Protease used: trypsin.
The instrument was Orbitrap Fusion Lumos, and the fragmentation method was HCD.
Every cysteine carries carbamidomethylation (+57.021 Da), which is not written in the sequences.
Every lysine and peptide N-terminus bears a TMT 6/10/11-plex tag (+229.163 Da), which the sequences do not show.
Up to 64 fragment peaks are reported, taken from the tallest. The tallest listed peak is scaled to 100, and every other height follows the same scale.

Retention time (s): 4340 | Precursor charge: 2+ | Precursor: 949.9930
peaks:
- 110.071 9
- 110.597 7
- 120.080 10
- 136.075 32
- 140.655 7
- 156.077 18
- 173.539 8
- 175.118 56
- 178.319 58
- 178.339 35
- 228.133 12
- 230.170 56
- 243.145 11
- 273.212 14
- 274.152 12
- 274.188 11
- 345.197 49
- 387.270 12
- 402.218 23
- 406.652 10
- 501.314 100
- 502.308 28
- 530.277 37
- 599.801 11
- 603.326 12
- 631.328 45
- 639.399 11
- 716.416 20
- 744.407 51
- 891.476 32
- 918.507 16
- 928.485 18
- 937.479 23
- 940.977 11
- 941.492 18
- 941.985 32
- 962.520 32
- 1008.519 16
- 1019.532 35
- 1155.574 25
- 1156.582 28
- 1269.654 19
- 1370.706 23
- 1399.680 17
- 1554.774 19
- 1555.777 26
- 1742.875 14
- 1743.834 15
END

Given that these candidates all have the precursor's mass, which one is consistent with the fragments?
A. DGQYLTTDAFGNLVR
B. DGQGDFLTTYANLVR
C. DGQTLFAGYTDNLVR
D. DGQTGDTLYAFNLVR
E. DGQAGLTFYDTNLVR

Option C.

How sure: firm, 99%
Annotation: 175.118: y1, 274.188: y2, 387.270: y3, 501.314: y4, 937.479: y8, 1008.519: y9, 1155.574: y10, 1554.774: y14, 345.197: b1, 402.218: b2, 530.277: b3, 631.328: b4, 744.407: b5, 891.476: b6, 962.520: b7, 1019.532: b8, 603.326: a4, 716.416: a5, 940.977: precursor-H2O 2+, 941.492: precursor-NH3 2+, 228.133: int. NL, 120.080: imm. F, 136.075: imm. Y, 230.170: cleaved tag, 941.985: precursor-NH3 2+ isotope, 1156.582: y10 isotope, 1555.777: y14 isotope